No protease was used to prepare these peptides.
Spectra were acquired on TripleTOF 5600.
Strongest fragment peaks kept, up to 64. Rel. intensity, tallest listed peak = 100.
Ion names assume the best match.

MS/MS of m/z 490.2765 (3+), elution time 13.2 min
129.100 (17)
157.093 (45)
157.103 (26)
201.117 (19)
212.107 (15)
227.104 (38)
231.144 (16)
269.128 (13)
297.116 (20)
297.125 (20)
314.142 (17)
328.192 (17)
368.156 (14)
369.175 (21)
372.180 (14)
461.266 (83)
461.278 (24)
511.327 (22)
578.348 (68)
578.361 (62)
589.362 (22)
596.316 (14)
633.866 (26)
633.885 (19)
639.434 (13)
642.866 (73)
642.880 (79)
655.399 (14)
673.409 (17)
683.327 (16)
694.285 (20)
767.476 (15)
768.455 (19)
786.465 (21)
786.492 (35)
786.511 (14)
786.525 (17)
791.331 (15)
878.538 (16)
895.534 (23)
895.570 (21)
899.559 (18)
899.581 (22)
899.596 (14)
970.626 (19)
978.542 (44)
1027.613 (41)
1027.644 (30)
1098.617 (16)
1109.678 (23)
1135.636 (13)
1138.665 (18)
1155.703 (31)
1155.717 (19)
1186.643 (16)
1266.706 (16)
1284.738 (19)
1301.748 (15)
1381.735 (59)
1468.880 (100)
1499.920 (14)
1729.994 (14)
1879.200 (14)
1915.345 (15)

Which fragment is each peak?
[(673.41, "y5"), (786.49, "y6"), (899.56, "y7"), (970.63, "y8"), (1027.61, "y9"), (1155.70, "y11"), (578.35, "y11++"), (1284.74, "y12"), (642.87, "y12++"), (1381.74, "y13"), (461.27, "y13+++"), (314.14, "b3"), (683.33, "b8"), (372.18, "y3-NH3"), (655.40, "y5-H2O"), (328.19, "y5-H2O++"), (768.46, "y6-H2O"), (1138.67, "y11-NH3"), (1266.71, "y12-H2O"), (633.87, "y12-H2O++"), (596.32, "b12-NH3++"), (157.09, "a2")]

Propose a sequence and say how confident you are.
SPEGAGALLRKQEL
Estimated probability: 99%
Close rivals: n/a